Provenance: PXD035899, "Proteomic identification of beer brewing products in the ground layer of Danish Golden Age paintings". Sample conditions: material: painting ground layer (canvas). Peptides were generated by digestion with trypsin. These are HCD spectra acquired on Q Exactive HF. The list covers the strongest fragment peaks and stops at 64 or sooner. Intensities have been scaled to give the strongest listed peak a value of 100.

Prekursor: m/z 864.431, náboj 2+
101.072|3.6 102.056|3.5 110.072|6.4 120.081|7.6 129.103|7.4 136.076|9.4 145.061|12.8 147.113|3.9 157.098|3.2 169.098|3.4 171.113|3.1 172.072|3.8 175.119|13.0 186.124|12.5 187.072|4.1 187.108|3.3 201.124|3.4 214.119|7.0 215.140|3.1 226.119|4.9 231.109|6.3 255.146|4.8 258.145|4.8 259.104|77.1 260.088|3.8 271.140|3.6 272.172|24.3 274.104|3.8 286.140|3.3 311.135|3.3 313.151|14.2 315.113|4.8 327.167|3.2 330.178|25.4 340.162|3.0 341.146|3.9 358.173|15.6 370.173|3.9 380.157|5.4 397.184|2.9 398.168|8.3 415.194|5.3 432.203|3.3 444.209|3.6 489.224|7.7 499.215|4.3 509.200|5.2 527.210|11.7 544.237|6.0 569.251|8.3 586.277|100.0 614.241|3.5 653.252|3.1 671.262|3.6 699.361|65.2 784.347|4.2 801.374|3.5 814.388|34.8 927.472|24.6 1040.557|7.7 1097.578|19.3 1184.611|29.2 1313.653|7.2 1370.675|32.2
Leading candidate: SGNVGESGLIDLPGC(cam)PR
Posterior probability: 99%
Could also be: -
Monoisotopic mass: 1726.8308 Da; Bonds covered: 15 of 16; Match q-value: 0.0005; Observed mass: 1726.847 Da; Stretches of unproven order: S1-G2
Peak annotations: 102.056 is Imm-E; 129.103 is int(VG-28); 145.061 is b2; 157.098 is int(VG); 171.113 is int(GL); 172.072 is int(GN); 175.119 is y1; 186.124 is int(NV-28); 187.072 is int(GE); 214.119 is int(NV); 231.109 is a3; 255.146 is y2-17; 258.145 is int(SGL); 259.104 is b3; 271.140 is int(GNV); 272.172 is y2; 274.104 is int(GES); 286.140 is int(VGE); 315.113 is int(PGC(cam)); 330.178 is a4; 340.162 is b4-18; 341.146 is b4-17; 358.173 is b4; 397.184 is b5-18; 398.168 is b5-17; 415.194 is b5; 432.203 is y3; 489.224 is y4; 527.210 is b6-17; 544.237 is b6; 569.251 is y5-17; 586.277 is y5; 614.241 is b7-17; 671.262 is b8-17; 699.361 is y6; 784.347 is b9-17; 801.374 is b9; 814.388 is y7; 927.472 is y8; 1040.557 is y9; 1097.578 is y10; 1184.611 is y11; 1313.653 is y12; 1370.675 is y13